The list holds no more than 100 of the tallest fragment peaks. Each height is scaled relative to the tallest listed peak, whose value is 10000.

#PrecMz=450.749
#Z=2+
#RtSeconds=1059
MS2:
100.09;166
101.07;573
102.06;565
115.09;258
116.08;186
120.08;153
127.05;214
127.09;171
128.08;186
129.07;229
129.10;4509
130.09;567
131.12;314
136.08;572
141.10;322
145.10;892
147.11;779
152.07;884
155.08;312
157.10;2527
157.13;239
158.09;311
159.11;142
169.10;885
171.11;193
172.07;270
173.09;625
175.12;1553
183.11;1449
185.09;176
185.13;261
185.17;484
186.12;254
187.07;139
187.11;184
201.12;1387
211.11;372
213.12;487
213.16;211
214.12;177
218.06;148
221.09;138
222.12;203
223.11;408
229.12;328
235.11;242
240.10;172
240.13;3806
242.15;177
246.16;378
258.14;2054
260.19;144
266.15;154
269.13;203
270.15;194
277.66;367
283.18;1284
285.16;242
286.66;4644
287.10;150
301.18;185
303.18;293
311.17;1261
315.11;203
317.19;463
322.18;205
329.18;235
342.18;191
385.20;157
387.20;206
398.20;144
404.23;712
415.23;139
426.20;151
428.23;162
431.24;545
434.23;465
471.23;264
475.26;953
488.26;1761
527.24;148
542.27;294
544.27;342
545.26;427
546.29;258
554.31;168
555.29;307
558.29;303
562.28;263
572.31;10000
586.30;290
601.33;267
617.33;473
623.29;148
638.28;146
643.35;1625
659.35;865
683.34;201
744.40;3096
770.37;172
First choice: GVTAPATGAR, very strong, 99%
Mods: none
Chemical formula: C37H65N13O13
Calculated mass: 899.4825 Da
Bond coverage: 8 of 9
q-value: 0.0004
Residues whose order the peaks leave open: G1-V2
Fragment matches:
175.12  y(1)
246.16  y(2)
303.18  y(3)
404.23  y(4)
475.26  y(5)
572.31  y(6)
286.66  y(6) 2+
643.35  y(7)
322.18  y(7) 2+
744.40  y(8)
157.10  b(2)
258.14  b(3)
329.18  b(4)
158.09  y(1)-NH3
387.20  y(4)-NH3
554.31  y(6)-H2O
555.29  y(6)-NH3
277.66  y(6)-H2O 2+
240.13  b(3)-H2O
311.17  b(4)-H2O
129.10  a(2)
101.07  internal GA-CO
129.07  internal GA
141.10  internal AP-CO
145.10  internal TA-CO
155.08  internal TA-H2O
169.10  internal AP
173.09  internal TA
183.11  internal VT-H2O
201.12  internal VT
270.15  internal TAP
398.20  internal PATGA

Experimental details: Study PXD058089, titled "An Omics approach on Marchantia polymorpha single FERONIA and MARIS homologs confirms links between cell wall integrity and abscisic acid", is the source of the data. Species of origin: Marchantia polymorpha. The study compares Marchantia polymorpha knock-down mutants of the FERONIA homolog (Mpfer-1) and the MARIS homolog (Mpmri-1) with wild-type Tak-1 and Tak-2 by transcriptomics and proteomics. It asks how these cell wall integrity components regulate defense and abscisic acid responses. Conditions of this sample: run type: fraction series; material: thallus with rhizoids; pooled conditions: Tak-1, Tak-2, Mpfer-1, Mpmri-1; extract: strong cation exchange fractionation; fraction: SCX fraction 5. Proteolysis was carried out with trypsin. Instrument: Q Exactive Plus; fragmentation: HCD.